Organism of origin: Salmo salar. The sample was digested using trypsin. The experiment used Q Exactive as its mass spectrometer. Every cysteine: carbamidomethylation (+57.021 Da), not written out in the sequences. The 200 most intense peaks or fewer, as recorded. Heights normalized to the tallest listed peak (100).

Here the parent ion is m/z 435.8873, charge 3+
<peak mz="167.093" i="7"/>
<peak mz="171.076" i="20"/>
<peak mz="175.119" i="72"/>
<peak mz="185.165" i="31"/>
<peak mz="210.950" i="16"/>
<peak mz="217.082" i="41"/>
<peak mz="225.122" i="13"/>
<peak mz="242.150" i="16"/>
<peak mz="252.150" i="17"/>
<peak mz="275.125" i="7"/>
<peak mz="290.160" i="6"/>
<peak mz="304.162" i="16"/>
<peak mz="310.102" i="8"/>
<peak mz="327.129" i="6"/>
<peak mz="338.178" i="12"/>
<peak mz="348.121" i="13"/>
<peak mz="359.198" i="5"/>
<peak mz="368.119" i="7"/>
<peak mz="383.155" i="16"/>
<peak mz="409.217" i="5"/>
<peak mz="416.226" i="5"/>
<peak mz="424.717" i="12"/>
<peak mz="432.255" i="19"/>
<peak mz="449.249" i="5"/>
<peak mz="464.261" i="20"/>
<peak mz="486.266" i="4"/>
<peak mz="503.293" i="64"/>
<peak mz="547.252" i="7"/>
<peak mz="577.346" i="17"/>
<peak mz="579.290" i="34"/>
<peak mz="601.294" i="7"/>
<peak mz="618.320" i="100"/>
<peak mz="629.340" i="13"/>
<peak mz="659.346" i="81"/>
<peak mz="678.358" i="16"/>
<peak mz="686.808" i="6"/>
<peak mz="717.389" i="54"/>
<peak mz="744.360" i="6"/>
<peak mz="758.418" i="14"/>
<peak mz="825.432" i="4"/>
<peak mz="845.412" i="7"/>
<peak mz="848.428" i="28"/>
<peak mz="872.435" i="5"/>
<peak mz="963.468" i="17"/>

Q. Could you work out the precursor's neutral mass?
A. Using (m/z − 1.00728) × 3, the mass is 1304.640 Da.

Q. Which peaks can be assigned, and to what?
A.
175.119: y1
217.082: int(TD)
225.122: b2-NH3
242.150: b2
252.150: y4 2+
304.162: y2
348.121: int(TDM)
359.198: y6 2+
424.717: y7 2+
432.255: y3
486.266: y4-NH3
503.293: y4
601.294: y5-NH3
618.320: y5
717.389: y6
848.428: y7

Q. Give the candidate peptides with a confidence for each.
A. LQTDMVDAKER
Certainty: 0.99
Alternatives: none in contention

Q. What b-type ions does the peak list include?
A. b2.

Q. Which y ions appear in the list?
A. y1, y2, y3, y4, y5, y6 and y7.

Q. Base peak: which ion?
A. The signal at m/z 618.320 is annotated y5: the last 5 residues (DAKER), charge 1+.